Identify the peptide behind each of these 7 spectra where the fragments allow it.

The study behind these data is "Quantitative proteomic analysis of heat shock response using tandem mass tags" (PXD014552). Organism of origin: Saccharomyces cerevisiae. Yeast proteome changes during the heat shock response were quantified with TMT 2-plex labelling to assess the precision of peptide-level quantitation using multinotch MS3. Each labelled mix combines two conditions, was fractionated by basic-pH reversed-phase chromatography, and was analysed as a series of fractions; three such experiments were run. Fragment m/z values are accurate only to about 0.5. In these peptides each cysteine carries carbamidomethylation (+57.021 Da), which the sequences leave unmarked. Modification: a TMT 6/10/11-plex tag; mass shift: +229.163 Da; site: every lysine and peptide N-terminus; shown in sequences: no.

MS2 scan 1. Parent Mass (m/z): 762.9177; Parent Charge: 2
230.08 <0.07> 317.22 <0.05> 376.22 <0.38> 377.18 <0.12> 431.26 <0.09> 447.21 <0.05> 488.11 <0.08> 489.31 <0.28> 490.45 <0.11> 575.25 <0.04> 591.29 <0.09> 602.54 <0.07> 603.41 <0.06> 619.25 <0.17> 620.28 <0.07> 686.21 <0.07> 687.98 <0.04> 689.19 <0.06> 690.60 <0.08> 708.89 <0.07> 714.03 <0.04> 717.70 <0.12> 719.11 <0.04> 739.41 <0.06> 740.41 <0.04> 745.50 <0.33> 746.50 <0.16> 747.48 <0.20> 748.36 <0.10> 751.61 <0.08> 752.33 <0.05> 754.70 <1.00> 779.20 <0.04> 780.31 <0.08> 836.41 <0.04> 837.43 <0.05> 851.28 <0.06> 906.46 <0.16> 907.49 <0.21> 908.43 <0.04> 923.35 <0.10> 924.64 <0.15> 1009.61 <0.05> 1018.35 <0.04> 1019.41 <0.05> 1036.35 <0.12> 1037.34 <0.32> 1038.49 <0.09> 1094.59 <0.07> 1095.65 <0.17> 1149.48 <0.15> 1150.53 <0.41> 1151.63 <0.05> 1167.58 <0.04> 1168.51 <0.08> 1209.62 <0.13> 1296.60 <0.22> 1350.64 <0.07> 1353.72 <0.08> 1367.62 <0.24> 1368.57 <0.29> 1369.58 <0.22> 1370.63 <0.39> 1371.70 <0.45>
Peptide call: SNGMCGSIIK 99%
Mods: only the fixed ones; Matched intensity: 41%; Source protein: Glutamate--tRNA ligase, cytoplasmic (GUS1, P46655); Residues the ladder does not order: none
Peak identities:
754.70	parent-NH3²⁺
376.22	y1
1037.34	y7
489.31	y2
619.25	b4
906.46	y6
1149.48	b9
377.18	y1 13C
1036.35	b8
490.45	y2 13C
923.35	b7
431.26	b2
591.29	a4
1038.49	y7 13C
488.11	b3
602.54	y3
620.28	b4 13C
1094.59	y8
317.22	b1
836.41	b6
779.20	b5
1018.35	b8-H2O

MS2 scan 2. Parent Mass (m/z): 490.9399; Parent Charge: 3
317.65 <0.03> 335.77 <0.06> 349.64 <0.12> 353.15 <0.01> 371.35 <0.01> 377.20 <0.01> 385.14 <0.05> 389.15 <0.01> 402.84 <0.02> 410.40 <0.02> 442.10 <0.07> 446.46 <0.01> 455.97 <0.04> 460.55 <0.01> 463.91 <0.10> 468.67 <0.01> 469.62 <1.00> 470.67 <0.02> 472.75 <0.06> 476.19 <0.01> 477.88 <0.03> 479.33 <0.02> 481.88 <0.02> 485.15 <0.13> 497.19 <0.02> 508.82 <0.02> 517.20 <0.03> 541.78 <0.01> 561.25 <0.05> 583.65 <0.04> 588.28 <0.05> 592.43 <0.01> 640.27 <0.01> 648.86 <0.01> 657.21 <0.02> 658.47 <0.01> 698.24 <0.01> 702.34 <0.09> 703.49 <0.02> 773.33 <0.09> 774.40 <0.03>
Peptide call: M(ox)LAHANAQTIR 99%
Mods: oxidation on M1; Matched intensity: 31%; Residues the ladder does not order: M1-A3, Q8-R11
Peak identities:
485.15	parent-H2O³⁺
349.64	b4²⁺
702.34	y6
773.33	y7
442.10	b6²⁺
561.25	b3
588.28	y5
385.14	b5²⁺
477.88	b7²⁺
517.20	y4
774.40	y7 13C
703.49	y6 13C

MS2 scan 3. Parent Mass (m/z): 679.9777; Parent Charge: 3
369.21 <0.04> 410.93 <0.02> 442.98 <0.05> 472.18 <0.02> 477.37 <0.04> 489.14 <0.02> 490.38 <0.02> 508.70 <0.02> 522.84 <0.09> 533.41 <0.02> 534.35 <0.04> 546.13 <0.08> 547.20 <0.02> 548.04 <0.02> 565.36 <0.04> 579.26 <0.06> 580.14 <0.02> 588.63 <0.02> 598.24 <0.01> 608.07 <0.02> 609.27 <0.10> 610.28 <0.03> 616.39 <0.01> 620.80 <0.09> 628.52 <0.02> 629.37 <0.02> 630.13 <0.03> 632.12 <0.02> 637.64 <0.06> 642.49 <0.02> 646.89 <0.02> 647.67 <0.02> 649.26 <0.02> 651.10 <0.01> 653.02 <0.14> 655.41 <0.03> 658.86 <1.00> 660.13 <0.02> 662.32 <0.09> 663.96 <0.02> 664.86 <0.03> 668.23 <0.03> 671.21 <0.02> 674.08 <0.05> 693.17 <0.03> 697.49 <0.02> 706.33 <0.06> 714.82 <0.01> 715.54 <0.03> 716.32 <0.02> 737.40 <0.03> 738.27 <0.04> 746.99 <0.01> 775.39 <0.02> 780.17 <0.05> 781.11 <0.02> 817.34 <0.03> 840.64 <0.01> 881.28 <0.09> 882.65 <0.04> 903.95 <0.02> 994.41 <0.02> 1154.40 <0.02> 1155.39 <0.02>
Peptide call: ELHQM(ox)CLTSM(ox)GPCGR 99%
Mods: oxidation on M5 and oxidation on M10; Matched intensity: 24%; Source protein: T-complex protein 1 subunit theta (CCT8, P47079); Residues the ladder does not order: E1-H3, C6-L7, P12-R15
Peak identities:
609.27	b3
620.80	b8-H2O²⁺
881.28	y8
522.84	b6²⁺ or y13³⁺
546.13	y5
579.26	b7²⁺
780.17	y7
369.21	b4²⁺
693.17	y6
737.40	b4
610.28	b3 13C
781.11	y7 13C
547.20	y5 13C
1154.40	y10
489.14	y4

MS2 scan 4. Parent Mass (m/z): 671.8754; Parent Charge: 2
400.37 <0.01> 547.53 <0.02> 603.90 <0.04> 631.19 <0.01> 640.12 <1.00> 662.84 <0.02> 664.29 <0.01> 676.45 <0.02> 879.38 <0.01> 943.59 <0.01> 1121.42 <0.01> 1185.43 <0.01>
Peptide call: none found

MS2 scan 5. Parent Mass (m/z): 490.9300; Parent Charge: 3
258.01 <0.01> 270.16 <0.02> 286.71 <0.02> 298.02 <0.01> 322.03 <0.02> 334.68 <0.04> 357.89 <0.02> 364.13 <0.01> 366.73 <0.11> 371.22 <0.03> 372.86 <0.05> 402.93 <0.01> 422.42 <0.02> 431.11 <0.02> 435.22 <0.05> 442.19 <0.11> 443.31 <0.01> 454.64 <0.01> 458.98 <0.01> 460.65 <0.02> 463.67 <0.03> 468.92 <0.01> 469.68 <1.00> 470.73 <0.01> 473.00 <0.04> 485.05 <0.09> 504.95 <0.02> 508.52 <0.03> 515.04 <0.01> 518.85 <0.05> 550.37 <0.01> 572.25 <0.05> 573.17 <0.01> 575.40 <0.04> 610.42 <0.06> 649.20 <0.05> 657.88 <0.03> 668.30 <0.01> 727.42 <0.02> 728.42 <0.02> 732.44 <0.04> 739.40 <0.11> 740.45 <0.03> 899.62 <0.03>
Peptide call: LVPAECHLM(ox)R 99%
Mods: oxidation on M9; Matched intensity: 33%; Source protein: Calcium-transporting ATPase 1 (PMR1, P13586); Residues the ladder does not order: L1-V2, P3-A4, M9-R10
Peak identities:
739.40	b5
366.73	y5²⁺
442.19	b2
485.05	parent-H2O³⁺
610.42	b4
518.85	b7²⁺
435.22	y3
572.25	y4
575.40	b8²⁺
732.44	y5
899.62	b6
740.45	b5 13C
573.17	y4 13C
443.31	b2 13C

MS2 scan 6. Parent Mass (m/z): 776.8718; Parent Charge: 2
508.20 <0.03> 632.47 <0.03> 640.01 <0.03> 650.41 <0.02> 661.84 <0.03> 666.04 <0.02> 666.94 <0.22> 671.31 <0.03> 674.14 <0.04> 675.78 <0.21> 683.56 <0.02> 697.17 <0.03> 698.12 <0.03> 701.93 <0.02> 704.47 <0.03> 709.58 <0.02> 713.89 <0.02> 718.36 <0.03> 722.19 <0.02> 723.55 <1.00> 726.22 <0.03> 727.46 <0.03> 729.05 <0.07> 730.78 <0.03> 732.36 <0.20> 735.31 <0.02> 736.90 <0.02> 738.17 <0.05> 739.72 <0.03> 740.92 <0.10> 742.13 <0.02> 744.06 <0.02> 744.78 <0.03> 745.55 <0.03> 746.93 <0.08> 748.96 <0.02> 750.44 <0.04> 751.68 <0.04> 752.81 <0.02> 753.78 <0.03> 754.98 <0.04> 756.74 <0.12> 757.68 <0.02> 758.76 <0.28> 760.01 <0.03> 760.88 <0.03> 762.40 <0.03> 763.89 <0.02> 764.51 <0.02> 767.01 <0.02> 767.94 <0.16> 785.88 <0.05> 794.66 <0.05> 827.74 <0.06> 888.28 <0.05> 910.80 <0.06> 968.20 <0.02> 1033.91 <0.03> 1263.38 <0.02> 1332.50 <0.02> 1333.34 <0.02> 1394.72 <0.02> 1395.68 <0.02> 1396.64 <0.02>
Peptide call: unidentified

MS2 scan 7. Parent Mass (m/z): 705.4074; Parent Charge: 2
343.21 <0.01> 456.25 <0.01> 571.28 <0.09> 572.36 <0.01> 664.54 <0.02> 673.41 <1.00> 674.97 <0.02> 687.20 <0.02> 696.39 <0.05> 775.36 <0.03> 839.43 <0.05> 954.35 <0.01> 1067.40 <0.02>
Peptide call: not identified